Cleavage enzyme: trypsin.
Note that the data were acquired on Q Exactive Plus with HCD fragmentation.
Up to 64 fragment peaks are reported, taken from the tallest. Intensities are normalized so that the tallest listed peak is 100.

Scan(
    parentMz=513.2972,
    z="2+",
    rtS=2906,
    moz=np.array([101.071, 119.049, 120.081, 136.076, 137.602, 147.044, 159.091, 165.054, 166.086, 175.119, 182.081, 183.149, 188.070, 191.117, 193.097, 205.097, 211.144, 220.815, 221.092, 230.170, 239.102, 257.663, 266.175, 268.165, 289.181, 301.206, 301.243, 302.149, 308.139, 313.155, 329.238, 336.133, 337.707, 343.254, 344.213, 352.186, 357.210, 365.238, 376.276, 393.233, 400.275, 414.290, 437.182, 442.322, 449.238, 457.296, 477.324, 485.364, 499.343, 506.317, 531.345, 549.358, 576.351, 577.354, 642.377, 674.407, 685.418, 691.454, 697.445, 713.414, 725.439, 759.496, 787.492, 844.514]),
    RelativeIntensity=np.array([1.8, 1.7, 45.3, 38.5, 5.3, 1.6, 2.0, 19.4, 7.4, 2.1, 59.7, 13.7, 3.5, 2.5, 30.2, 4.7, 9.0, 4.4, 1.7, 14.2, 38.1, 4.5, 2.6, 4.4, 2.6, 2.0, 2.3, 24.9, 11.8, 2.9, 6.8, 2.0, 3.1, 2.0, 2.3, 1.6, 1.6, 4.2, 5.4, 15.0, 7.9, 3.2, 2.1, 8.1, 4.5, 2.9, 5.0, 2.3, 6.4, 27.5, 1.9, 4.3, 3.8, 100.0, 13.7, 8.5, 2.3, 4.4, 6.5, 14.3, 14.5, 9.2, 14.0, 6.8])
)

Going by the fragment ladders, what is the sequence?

Neutral precursor mass: 1024.580 Da, from m/z 513.2972 at charge 2+.

We read the y series from the C-terminus, starting from water plus a proton (19.018):
y1 182.081: +163.063 = Y
y2 239.102: +57.021 = G
y3 352.186: +113.084 = L/I
y4 449.238: +97.052 = P
MH+ exceeds the last y ion by 576.35, corresponding to a stretch that the mass alone does not identify

Start at 1.007 (a proton) and follow the b series from the N-terminus:
b1 393.233: +392.226 = Y with the terminal +229.16
b2 506.317: +113.084 = L/I
b3 577.354: +71.037 = A
b4 674.407: +97.053 = P
b5 787.492: +113.085 = L/I
b6 844.514: +57.022 = G
How far from the last b ion to MH+ minus water? 163.06 = Y

Matched peptide: [+229.1629]-YLAPLGY. Calculated mass: 1024.580 Da. The mass differences alone cannot distinguish L from I.

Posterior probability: 99%
Assignments: 136.076 imm(Y); 182.081 y1; 183.149 int PL-CO; 211.144 int PL; 221.092 y2-H2O; 230.170 whole tag; 239.102 y2; 268.165 int PLG; 352.186 y3; 365.238 a1; 393.233 b1; 449.238 y4; 506.317 b2; 549.358 a3; 577.354 b3; 674.407 b4; 759.496 a5; 787.492 b5; 844.514 b6